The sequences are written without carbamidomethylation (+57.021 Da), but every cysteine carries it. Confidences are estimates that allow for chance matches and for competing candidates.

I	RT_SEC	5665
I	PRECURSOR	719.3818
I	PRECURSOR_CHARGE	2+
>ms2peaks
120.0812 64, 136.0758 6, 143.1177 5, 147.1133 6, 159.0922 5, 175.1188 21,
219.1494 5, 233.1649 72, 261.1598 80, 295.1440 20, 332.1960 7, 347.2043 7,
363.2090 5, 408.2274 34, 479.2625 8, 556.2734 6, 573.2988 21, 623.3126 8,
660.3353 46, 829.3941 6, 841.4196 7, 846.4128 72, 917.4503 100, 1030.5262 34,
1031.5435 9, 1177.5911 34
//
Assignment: IFFIAWSPETAR
P(correct): 99%
PTMs: none | Monoisotopic mass: 1436.7452 Da | Precursor mass error: +2.6 ppm | Share of listed intensity explained: 93% | Order not shown by the fragments: I1-F2, P8-E9, T10-A11
Annotation: y1 = 175.1188, y3 = 347.2043, y5 = 573.2988, y6 = 660.3353, y7 = 846.4128, y8 = 917.4503, y9 = 1030.5262, y10 = 1177.5911, b2 = 261.1598, b3 = 408.2274, y5-NH3 = 556.2734, y7-NH3 = 829.3941, a2 = 233.1649, internal FF = 295.1440, internal FIA = 332.1960, internal FFIA = 479.2625, imm. F = 120.0812, imm. W = 159.0922

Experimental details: Sampled organism(s): Solanum lycopersicum. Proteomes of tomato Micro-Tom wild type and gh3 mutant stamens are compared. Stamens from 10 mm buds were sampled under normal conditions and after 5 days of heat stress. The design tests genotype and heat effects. Sample conditions: strain: Micro-Tom; material: stamens from 10 mm floral buds. Digested with trypsin. Spectra from Q Exactive.